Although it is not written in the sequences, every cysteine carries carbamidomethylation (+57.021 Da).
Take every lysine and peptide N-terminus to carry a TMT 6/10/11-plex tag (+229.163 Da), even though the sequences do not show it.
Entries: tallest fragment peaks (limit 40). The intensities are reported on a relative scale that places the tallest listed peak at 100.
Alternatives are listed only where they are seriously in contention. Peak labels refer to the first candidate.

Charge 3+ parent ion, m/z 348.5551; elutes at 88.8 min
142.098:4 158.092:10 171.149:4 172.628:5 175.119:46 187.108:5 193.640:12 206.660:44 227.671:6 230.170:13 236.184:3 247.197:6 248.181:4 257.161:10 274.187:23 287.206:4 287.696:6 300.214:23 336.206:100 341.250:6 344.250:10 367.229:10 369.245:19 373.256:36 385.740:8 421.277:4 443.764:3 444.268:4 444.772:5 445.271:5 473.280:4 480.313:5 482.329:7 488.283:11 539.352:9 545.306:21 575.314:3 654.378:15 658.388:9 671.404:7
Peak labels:
- 158.09: y1-NH3
- 175.12: y1
- 193.64: b1 2+
- 230.17: intact tag
- 257.16: y2-NH3
- 274.19: y2
- 336.21: b4 2+
- 373.26: y3
- 385.74: b5 2+
- 482.33: b2-NH3
- 488.28: y4
- 539.35: b3-NH3
- 545.31: y5
- 654.38: b4-NH3
- 658.39: y6
- 671.40: b4
Peptide call: RIGDVVR, probability 0.50 / RLGDVVR, probability 0.50
The sequence fits with Ile and with Leu.
Precursor neutral mass: 1042.643 Da

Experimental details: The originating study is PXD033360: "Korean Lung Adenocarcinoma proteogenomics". The sample was prepared from Homo sapiens. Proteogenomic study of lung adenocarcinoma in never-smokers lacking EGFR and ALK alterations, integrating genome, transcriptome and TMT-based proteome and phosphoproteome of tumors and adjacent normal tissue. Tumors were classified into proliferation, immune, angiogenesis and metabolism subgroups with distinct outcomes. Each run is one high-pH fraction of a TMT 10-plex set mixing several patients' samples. Sample details: material: lung tissue; clinical group: never-smoker lung adenocarcinoma without EGFR or ALK alteration; extract: tryptic peptides, high-pH reversed-phase fraction, global proteome; fraction: 19. The proteins underwent trypsin digestion. Instrument: Q Exactive, HCD.